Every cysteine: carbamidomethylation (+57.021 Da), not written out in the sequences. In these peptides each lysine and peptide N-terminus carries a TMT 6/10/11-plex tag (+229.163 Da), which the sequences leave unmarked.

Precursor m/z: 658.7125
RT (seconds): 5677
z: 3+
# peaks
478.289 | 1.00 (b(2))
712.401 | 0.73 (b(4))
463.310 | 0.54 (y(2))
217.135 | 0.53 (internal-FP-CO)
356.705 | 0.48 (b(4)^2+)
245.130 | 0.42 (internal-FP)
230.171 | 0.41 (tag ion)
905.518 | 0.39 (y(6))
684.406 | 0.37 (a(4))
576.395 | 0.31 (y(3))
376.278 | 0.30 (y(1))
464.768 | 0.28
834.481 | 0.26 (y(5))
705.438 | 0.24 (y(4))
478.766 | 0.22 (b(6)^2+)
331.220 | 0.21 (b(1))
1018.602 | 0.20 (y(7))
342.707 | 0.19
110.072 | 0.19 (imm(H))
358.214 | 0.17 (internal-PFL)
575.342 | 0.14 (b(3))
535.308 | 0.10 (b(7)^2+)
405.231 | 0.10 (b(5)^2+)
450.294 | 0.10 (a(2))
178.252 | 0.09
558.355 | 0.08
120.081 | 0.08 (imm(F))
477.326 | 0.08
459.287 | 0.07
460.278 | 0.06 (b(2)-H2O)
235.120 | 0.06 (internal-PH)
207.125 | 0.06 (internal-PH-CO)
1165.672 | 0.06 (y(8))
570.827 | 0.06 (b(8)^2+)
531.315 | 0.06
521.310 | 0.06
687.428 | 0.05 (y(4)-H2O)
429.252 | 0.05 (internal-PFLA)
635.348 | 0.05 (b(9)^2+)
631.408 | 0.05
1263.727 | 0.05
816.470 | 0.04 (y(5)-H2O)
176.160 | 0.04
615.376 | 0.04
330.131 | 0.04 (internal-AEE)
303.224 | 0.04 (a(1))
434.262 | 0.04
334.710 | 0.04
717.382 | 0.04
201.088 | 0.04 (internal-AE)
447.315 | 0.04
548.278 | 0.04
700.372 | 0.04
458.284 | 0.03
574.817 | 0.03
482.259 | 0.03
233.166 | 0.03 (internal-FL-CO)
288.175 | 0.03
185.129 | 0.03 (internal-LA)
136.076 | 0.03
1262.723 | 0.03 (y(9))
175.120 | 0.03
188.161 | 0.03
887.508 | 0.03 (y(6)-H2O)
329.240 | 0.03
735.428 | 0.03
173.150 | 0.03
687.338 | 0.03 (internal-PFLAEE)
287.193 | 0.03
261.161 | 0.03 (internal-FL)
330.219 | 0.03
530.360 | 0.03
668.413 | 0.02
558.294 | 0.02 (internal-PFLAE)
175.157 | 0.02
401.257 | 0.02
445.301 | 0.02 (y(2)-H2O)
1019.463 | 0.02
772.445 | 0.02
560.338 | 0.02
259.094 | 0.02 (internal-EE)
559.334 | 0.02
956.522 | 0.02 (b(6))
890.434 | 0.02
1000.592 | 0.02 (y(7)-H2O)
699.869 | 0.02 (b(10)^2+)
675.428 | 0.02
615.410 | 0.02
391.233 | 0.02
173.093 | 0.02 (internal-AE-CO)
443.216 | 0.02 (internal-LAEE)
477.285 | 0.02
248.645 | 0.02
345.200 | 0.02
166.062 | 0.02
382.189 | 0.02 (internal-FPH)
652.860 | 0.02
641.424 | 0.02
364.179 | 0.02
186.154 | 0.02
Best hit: TFPHPFLAEEISK
Conf.: 99%
Not ruled out: none close
Modified residues: only the fixed ones
Molecular formula: C88[13C]8H146N18[15N]2O24
Error: +6.5 ppm
Explained intensity: 80%
Bonds covered: 12 of 12
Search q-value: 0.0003
From protein: Trimethylamine-N-oxide reductase (Cytochrome c) (Dhaf_4918, B8G0H6)
Protein positions: 346-358
Taxon: Desulfitobacterium hafniense
Neutral mass: 1973.116 Da

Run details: The origin of the sample is Desulfitobacterium hafniense DCB-2. Experimental condition: strain: DCB-2; material: cells; extract: OFF-Gel peptide fraction; fraction: 05. Digestion enzyme: trypsin. Precursors were fragmented using HCD; instrument: Orbitrap Fusion Lumos.